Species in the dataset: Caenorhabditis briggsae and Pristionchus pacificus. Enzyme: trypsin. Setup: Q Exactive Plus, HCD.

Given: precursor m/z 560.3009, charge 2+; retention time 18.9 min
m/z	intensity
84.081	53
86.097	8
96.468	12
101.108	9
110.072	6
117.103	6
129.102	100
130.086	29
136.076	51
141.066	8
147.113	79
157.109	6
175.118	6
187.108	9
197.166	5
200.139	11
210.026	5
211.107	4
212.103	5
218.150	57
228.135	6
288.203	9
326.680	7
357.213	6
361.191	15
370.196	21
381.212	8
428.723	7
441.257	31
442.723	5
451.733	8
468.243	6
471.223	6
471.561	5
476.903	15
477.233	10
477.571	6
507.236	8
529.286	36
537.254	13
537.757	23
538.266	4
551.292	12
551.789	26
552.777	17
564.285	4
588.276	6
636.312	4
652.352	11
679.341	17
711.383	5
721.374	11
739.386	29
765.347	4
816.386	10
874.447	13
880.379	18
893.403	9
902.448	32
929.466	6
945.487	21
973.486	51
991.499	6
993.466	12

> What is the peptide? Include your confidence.
RGVQPNSYAK
Match confidence: 99%
Alternatives: none found

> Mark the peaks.
imm. K-NH3 at 84.081, imm. K at 101.108, y1-H2O at 129.102, y1-NH3 at 130.086, imm. Y at 136.076, y1 at 147.113, y2-H2O at 200.139, internal-PN at 212.103, y2 at 218.150, internal-VQ at 228.135, b6^2 at 326.680, b7-H2O^2 at 361.191, b7^2 at 370.196, y3 at 381.212, b4 at 441.257, b8-H2O^2 at 442.723, b8^2 at 451.733, y4 at 468.243, parent-H2O^2 at 551.292, parent-NH3^2 at 551.789, b6 at 652.352, y6 at 679.341, b7-H2O at 721.374, b7 at 739.386, b8 at 902.448, y9-H2O at 945.487, b9 at 973.486
Probably co-isolated: KLDEVM[Oxidation]QSR (2+, m/z 561.29): y1 at 175.118, b3 at 357.213, y5 at 636.312, y7 at 880.379, y8 at 993.466